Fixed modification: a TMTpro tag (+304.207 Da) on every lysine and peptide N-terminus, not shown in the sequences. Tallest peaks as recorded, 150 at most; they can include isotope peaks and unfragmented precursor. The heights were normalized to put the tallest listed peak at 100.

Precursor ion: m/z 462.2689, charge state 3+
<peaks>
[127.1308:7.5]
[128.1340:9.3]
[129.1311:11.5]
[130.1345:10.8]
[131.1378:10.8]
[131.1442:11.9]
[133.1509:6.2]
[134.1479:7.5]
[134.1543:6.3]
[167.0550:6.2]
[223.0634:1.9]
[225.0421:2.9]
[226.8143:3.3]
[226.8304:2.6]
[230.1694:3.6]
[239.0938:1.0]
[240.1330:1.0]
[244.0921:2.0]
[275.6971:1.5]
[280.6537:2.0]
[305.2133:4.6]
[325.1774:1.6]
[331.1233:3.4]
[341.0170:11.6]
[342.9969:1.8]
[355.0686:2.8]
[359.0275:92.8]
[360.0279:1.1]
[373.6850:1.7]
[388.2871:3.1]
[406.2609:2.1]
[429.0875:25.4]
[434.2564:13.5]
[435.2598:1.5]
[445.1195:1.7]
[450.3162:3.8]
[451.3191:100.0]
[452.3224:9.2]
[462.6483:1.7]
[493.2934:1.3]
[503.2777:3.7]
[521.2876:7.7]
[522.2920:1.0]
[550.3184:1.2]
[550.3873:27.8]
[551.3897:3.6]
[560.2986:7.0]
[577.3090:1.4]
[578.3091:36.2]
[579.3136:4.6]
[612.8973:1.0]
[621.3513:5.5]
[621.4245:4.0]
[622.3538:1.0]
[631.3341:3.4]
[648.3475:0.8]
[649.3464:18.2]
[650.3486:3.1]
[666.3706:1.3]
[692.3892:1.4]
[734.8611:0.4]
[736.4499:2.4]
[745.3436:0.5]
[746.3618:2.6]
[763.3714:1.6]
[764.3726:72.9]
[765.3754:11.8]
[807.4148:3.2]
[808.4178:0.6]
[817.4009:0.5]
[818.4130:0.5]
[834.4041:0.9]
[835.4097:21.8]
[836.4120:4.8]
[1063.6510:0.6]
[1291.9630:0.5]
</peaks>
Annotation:
mz,ion
451.3191,y1 +K
550.3873,y2 +V
275.6971,y2^2
621.4245,y3 +A
736.4499,y4 +D
434.2564,b1 +E
521.2876,b2 +S
578.3091,b3 +G
649.3464,b4 +A
764.3726,b5 +D
835.4097,b6 +A
503.2777,b2-18
560.2986,b3-18
631.3341,b4-18
746.3618,b5-18
817.4009,b6-18
406.2609,a1
493.2934,a2
550.3184,a3
621.3513,a4
807.4148,a6
244.0921,internal-GAD
331.1233,internal-SGAD
305.2133,intact tag
127.1308,reporter ion
128.1340,reporter ion
129.1311,reporter ion
130.1345,reporter ion
131.1378,reporter ion
131.1442,reporter ion
133.1509,reporter ion
134.1479,reporter ion
134.1543,reporter ion
435.2598,b1 isotope
452.3224,y1 isotope
522.2920,b2 isotope
551.3897,y2 isotope
579.3136,b3 isotope
622.3538,a4 isotope
650.3486,b4 isotope
765.3754,b5 isotope
808.4178,a6 isotope
836.4120,b6 isotope
Leading candidate: ESGADAVK, 99%
PTMs: only the fixed ones
Error: -0.4 ppm
Share of listed intensity explained: 72%
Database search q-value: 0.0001
Protein's organism: Bdellovibrio bacteriovorus

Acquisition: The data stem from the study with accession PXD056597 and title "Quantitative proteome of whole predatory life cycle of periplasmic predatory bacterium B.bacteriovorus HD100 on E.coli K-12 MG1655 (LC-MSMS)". Sample from Bdellovibrio bacteriovorus HD100. Conditions of this sample: strain: HD100 and K-12 MG1655; material: cell pellet; genotype: wild type; medium: Ca/HEPES buffer. enzyme=trypsin. The experiment used Orbitrap Fusion Lumos as its mass spectrometer.